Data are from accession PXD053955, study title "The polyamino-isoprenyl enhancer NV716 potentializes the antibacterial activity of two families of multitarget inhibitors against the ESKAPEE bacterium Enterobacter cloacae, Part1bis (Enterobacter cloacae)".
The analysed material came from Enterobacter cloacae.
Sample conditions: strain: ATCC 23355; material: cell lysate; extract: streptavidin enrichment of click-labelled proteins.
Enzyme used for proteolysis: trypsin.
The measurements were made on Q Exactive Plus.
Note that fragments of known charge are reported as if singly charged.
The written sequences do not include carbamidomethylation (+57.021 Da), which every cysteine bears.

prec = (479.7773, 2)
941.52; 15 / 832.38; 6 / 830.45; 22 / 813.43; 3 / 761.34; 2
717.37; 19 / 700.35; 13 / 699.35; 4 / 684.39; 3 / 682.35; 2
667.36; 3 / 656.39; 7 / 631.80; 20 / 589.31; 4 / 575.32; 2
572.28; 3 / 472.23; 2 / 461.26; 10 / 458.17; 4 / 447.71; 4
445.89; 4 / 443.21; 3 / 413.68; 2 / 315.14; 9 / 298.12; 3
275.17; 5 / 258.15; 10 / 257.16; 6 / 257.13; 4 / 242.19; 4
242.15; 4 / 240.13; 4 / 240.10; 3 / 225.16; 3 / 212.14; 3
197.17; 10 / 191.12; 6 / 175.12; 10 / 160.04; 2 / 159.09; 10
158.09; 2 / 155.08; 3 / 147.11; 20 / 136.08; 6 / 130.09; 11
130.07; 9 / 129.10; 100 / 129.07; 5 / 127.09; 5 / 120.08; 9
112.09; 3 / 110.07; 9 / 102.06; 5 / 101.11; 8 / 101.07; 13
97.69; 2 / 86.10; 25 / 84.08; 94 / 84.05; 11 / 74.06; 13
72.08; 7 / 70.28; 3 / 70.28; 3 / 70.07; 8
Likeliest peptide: KIQQWQK
Probability correct: 0.99
Mods: none
Calculated monoisotopic mass: 957.5396 Da
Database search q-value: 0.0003
Peak labels:
941.52; 15 unassigned / 832.38; 6 unassigned / 830.45; 22 y6 / 813.43; 3 y6-NH3 / 761.34; 2 unassigned
717.37; 19 y5 / 700.35; 13 y5-NH3 / 699.35; 4 unassigned / 684.39; 3 b5 / 682.35; 2 unassigned
667.36; 3 b5-NH3 / 656.39; 7 a5 / 631.80; 20 unassigned / 589.31; 4 y4 / 575.32; 2 unassigned
572.28; 3 y4-NH3 / 472.23; 2 unassigned / 461.26; 10 y3 / 458.17; 4 unassigned / 447.71; 4 unassigned
445.89; 4 unassigned / 443.21; 3 int(QQW) / 413.68; 2 unassigned / 315.14; 9 unassigned / 298.12; 3 unassigned
275.17; 5 y2 / 258.15; 10 y2-NH3 / 257.16; 6 y2-H2O / 257.13; 4 unassigned / 242.19; 4 b2
242.15; 4 unassigned / 240.13; 4 unassigned / 240.10; 3 unassigned / 225.16; 3 b2-NH3 / 212.14; 3 unassigned
197.17; 10 unassigned / 191.12; 6 unassigned / 175.12; 10 unassigned / 160.04; 2 unassigned / 159.09; 10 imm(W)
158.09; 2 unassigned / 155.08; 3 unassigned / 147.11; 20 y1 / 136.08; 6 unassigned / 130.09; 11 y1-NH3
130.07; 9 unassigned / 129.10; 100 y1-H2O / 129.07; 5 unassigned / 127.09; 5 unassigned / 120.08; 9 unassigned
112.09; 3 unassigned / 110.07; 9 unassigned / 102.06; 5 unassigned / 101.11; 8 a1 / 101.07; 13 imm(Q)
97.69; 2 unassigned / 86.10; 25 imm(L/I) / 84.08; 94 imm(K-NH3) / 84.05; 11 imm(Q-NH3) / 74.06; 13 unassigned
72.08; 7 unassigned / 70.28; 3 unassigned / 70.28; 3 unassigned / 70.07; 8 unassigned